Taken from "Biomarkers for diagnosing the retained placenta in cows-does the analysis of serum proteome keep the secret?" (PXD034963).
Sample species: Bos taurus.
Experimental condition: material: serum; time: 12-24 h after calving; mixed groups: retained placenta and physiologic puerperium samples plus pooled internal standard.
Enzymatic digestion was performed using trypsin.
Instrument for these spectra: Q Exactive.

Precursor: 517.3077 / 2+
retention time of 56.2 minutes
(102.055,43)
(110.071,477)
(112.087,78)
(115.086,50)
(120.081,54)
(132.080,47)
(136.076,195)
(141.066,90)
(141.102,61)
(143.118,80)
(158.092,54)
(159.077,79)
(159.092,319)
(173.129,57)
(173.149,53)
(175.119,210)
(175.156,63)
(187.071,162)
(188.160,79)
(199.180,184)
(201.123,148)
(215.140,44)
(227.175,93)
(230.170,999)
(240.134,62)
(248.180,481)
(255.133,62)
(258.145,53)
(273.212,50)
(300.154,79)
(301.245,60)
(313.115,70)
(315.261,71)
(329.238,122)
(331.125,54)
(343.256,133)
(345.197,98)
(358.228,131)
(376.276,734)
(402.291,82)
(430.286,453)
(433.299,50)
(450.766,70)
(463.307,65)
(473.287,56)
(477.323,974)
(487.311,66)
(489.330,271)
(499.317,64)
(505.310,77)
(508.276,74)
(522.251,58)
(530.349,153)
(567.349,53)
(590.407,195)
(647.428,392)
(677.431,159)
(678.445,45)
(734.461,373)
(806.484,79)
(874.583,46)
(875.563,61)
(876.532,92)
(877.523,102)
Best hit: ADLSGITK(+229.16) (prob. 0.99)
Modifications: a TMT 6/10/11-plex tag on K8
Elemental formula: C42[13C]4H81N10[15N]O15
Precursor error: -0.9 ppm
Bonds covered: 6 of 7
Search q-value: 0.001
Source protein: Alpha-1-antiproteinase (SERPINA1, P34955)
Protein positions: 338-345
Precursor neutral mass: 1032.601 Da
Order not fixed by the main ion series: A1-D2
Ions assigned:
m/z 376.276: y1+ +K(+229.16)
m/z 477.323: y2+ +T
m/z 590.407: y3+ +I
m/z 647.428: y4+ +G
m/z 734.461: y5+ +S
m/z 187.071: b2+ +AD
m/z 300.154: b3+ +L
m/z 159.077: a2+
m/z 240.134: LSG-H2O internal
m/z 258.145: LSG internal
m/z 230.170: tag ion